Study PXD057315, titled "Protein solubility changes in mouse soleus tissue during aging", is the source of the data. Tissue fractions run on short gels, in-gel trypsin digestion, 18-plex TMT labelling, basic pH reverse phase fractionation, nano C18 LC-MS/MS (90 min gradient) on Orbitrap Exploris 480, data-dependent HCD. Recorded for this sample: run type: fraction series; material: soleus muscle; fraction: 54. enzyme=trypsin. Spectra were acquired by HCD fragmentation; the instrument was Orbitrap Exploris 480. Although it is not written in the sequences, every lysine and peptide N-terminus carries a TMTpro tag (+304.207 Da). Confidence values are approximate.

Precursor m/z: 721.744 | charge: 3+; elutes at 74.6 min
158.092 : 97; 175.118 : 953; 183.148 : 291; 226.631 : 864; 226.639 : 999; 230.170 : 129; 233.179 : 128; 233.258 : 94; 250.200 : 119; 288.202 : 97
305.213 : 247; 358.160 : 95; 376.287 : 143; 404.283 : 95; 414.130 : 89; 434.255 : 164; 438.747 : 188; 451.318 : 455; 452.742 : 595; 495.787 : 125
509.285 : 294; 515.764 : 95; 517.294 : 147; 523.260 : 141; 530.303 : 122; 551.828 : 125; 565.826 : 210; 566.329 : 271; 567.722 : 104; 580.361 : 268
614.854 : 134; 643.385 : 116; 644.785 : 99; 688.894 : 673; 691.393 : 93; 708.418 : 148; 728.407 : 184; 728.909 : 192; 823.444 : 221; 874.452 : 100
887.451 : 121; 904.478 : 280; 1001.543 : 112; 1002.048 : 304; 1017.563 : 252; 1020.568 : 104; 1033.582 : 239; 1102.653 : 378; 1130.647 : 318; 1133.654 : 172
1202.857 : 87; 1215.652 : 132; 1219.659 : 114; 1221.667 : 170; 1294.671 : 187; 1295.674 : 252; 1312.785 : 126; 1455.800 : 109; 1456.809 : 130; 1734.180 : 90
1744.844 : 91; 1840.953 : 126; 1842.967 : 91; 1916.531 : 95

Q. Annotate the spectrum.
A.
- 451.318: y1
- 580.361: y2
- 708.418: y3
- 823.444: y4
- 1033.582: y6
- 517.294: y6 2+
- 904.478: b5
- 452.742: b5 2+
- 1017.563: b6
- 509.285: b6 2+
- 1130.647: b7
- 565.826: b7 2+
- 1455.800: b10
- 728.407: b10 2+
- 691.393: y3-NH3
- 887.451: b5-NH3
- 1102.653: a7
- 305.213: whole tag
- 566.329: b7 2+ iso1
- 728.909: b10 2+ iso1
- 1456.809: b10 iso1

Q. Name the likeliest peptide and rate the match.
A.
  GRQEEILPLDQEK 99%